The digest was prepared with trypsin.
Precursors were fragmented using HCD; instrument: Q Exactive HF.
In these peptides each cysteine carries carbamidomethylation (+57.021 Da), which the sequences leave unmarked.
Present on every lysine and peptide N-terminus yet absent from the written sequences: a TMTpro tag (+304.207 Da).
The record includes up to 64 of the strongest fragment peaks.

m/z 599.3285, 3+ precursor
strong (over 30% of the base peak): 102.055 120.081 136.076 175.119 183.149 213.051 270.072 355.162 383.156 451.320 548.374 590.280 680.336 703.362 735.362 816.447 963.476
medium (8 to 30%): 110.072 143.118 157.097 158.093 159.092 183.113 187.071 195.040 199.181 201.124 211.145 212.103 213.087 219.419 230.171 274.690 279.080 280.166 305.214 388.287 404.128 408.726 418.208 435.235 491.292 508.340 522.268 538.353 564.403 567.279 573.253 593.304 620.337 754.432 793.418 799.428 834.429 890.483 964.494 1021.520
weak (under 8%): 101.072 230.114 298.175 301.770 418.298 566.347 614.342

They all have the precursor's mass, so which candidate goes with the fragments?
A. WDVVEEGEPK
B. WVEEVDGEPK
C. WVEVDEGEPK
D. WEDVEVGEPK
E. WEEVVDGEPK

Selected: D, WEDVEVGEPK.

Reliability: 0.99
Peak labels:
- 102.06: imm. E
- 159.09: imm. W
- 274.69: y2++
- 305.21: intact tag
- 451.32: y1
- 491.29: b1
- 548.37: y2
- 620.34: b2
- 735.36: b3
- 834.43: b4
- 963.48: b5